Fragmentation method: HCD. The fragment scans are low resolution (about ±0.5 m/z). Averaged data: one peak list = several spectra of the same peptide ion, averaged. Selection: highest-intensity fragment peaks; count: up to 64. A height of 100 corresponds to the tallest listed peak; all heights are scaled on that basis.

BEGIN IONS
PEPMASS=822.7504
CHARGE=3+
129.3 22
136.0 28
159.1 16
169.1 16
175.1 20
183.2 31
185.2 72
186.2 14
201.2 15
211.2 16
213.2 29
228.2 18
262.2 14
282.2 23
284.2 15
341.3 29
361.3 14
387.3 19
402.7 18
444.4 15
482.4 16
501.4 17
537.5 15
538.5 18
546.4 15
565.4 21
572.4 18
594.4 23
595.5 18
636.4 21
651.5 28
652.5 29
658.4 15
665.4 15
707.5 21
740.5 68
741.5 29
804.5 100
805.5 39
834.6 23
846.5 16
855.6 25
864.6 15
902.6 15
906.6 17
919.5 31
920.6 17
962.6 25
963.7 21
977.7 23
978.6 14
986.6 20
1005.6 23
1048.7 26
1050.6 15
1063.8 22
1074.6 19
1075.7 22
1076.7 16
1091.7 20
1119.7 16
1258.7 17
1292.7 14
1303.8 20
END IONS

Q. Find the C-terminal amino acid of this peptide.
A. Lysine (K)

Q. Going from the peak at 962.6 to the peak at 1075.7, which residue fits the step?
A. Here the gap is 113.1, a match for leucine or isoleucine (L/I) with its residue mass of 113.1.

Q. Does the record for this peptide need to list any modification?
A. Yes, namely oxidation on M20.

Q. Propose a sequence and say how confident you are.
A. {"IVQADAVQHLVELMDPAAGM(ox)VDK": "99%"}

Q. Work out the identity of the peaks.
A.
- 185.2: a2
- 213.2: b2
- 262.2: y2
- 341.3: b3
- 361.3: y3
- 538.5: b10 2+
- 565.4: y5
- 636.4: y6
- 652.5: b12 2+
- 707.5: y7
- 804.5: y8
- 805.5: y8 isotope
- 919.5: y9
- 920.6: y9 isotope
- 962.6: b9
- 1050.6: y10
- 1063.8: y20 2+
- 1075.7: b10
- 1076.7: b10 isotope
- 1292.7: y12
- 1303.8: b12

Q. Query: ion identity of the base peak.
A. The peak at m/z 804.5 is assigned to y8, which represents the last 8 residues (PAAGMVDK), charge 1+.

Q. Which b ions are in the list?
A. b2, b3, b9, b10 and b12.